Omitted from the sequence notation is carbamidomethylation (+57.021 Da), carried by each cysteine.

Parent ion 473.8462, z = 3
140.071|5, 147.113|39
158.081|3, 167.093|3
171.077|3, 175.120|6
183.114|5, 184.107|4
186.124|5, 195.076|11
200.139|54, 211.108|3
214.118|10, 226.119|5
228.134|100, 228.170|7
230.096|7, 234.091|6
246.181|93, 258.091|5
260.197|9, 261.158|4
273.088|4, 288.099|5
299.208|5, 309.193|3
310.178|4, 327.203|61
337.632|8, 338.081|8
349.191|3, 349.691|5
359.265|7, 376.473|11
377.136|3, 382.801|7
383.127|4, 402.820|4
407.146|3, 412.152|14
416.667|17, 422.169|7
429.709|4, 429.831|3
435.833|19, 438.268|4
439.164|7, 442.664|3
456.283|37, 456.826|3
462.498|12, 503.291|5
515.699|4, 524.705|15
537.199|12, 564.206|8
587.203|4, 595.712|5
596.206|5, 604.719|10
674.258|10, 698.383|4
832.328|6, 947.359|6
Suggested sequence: NPCTDGTHDCN[Deamidated]K, very high, 98%
Elemental formula: C53H82N18O24S2 | Bond coverage: 9 of 11 | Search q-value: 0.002 | Source protein: Thrombospondin-1 (Thbs1, P35441) | Protein positions: 648-659 | Protein's organism: Mus musculus | Observed mass: 1418.517 Da | Residues the ladder does not order: G6-T7, C10-N11
Explained peaks:
147.113  y1
184.107  a2
195.076  b2-NH3
337.632  y5(2+)
416.667  y7(2+)
422.169  y3
435.833  y11(3+)
515.699  y9-H2O(2+)
524.705  y9(2+)
537.199  y4
595.712  y10-H2O(2+)
596.206  y10-NH3(2+)
604.719  y10(2+)
674.258  y5
832.328  y7
947.359  y8

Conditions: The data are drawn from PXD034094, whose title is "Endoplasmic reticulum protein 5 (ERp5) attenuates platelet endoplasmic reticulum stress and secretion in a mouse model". Species of origin: Mus musculus. The study asks how loss of the intracellular protein disulphide isomerase ERp5 (Pdia6) affects platelet ER stress and secretion, using mice with a platelet-specific ERp5 knockout (Pf4Cre+/ERp5fl/fl) and wild-type controls. Platelet lysates and thrombin-activated releasates were profiled by label-free proteomics. Recorded for this sample: genotype: wild type; material: platelet releasate; treatment: thrombin 0.5 U/ml; time: 5 min; sex: male. The proteins had been digested by trypsin. The measurements used Q Exactive HF as the mass spectrometer and HCD for fragmentation.